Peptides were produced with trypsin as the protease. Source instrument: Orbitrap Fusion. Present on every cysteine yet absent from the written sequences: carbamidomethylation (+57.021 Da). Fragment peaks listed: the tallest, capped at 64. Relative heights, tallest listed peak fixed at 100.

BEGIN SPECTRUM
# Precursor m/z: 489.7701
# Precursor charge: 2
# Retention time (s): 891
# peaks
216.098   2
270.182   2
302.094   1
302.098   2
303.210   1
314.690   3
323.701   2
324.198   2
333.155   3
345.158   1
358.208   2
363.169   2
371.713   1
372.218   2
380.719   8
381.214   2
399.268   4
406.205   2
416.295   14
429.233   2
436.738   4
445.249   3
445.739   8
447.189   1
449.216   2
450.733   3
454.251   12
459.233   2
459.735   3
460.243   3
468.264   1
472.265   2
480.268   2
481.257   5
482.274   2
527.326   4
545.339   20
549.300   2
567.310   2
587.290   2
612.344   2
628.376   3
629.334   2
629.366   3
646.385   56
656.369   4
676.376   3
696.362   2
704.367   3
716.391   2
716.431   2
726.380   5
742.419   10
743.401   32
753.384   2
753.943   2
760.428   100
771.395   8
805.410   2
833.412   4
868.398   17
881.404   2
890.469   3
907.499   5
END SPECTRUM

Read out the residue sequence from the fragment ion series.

The precursor ion (m/z 489.7701, charge 2+) has a neutral mass of 977.526 Da.

We read the y series from the C-terminus, starting from water plus a proton (19.018):
y2 303.210: +284.192 = possibly K + R (order not shown)
y3 416.295: +113.085 = L/I
y4 545.339: +129.044 = E
y5 646.385: +101.046 = T
y6 760.428: +114.043 = N
y7 907.499: +147.071 = F
Step from the last y ion to MH+: 71.03 = A

That gives AFNTEL<gap 284.192>; these steps do not settle the rest. L = Leu or Ile.

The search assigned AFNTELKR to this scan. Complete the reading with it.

284.192 Da is KR, whose residues add up to 284.196.
Whole peptide: calculated 977.529 Da, measured 977.526.

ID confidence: confident
Peaks accounted for: internal NT (216.098), y2 (303.210), y5-H2O 2+ (314.690), y5 2+ (323.701), b3 (333.155), y6-H2O 2+ (371.713), y6 2+ (380.719), y3-NH3 (399.268), y3 (416.295), y7-H2O 2+ (445.249), y7-NH3 2+ (445.739), y7 2+ (454.251), prec-NH3 2+ (481.257), y4-H2O (527.326), y4 (545.339), y5-H2O (628.376), y5-NH3 (629.366), y5 (646.385), y6-H2O (742.419), y6-NH3 (743.401), y6 (760.428), y7-NH3 (890.469), y7 (907.499)